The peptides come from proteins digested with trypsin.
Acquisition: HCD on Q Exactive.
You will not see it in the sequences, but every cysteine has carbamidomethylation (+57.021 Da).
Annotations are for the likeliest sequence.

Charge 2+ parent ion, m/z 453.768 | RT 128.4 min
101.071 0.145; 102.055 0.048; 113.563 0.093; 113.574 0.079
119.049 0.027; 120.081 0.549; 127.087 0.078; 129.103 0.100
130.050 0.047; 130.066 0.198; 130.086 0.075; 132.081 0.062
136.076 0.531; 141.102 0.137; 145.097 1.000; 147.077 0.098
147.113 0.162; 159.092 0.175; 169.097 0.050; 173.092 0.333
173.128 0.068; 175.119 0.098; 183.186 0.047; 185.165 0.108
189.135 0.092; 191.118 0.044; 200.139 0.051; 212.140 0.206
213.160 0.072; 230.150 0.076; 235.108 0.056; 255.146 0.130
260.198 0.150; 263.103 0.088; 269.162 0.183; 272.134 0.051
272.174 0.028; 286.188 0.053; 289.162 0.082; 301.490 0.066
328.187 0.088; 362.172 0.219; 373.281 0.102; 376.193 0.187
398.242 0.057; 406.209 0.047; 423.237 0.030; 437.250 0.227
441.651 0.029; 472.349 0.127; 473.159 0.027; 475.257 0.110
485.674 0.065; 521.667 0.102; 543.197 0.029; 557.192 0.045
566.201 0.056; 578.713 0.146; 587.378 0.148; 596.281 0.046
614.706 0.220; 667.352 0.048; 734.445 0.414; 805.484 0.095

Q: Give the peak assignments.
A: 120.08 is imm(F), 129.10 is y(1)-H2O, 130.09 is y(1)-NH3, 145.10 is a(2), 147.11 is y(1), 173.09 is b(2), 260.20 is y(2), 328.19 is int DVL, 362.17 is int FDV, 373.28 is y(3), 472.35 is y(4), 475.26 is int FDVL, 587.38 is y(5), 734.45 is y(6), 805.48 is y(7)

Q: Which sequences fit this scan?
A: TAFDVLLK
How sure: confident, 99%

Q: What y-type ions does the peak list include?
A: y1, y2, y3, y4, y5, y6 and y7.

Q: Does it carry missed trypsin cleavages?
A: No missed sites.

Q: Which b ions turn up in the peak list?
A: b2.